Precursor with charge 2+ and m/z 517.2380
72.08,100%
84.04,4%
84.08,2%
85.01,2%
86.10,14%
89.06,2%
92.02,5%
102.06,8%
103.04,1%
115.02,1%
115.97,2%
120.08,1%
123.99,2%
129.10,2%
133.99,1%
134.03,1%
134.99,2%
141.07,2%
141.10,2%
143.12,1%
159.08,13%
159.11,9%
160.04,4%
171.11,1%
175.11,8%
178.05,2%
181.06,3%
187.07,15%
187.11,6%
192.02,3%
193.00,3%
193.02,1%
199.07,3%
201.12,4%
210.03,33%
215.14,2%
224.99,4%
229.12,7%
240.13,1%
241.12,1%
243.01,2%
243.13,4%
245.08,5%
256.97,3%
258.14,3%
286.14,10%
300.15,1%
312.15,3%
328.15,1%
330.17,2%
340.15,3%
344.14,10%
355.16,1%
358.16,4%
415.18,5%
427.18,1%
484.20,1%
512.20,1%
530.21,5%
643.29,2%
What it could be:
- DAVEDLESVG | confident, 99%
Molecular formula: C42H68N10O20 | Mass error: +0.3 ppm | Bonds covered: 6 of 9 | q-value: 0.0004 | From protein: Dermcidin (DCD, P81605) | Organism: Homo sapiens | Observed mass: 1032.461 Da | Order not shown by the fragments: D1-A2, E7-S8, V9-G10
Ions assigned: 72.08 [imm V]; 84.04 [imm E-H2O]; 86.10 [imm L/I]; 102.06 [imm E]; 143.12 [int. AV-CO]; 159.08 [a2]; 159.11 [int. SV-CO]; 171.11 [int. AV]; 175.11 [y2]; 187.07 [b2]; 187.11 [int. SV]; 201.12 [int. VE-CO]; 215.14 [int. LE-CO]; 229.12 [int. VE]; 243.13 [int. LE]; 245.08 [int. ED]; 258.14 [a3]; 286.14 [b3]; 300.15 [int. AVE]; 312.15 [int. LES-H2O]; 330.17 [int. LES]; 340.15 [int. EDL-H2O]; 344.14 [int. VED]; 358.16 [int. EDL]; 415.18 [b4]; 512.20 [b5-H2O]; 530.21 [b5]; 643.29 [b6]

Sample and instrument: The biological source of the sample is Homo sapiens. The sample: material: eccrine sweat; clinical group: healthy. The peptides result from digestion with trypsin. Which instrument? Q Exactive Plus. Fragment peaks have been charge-reduced to 1+ wherever their charge could be determined.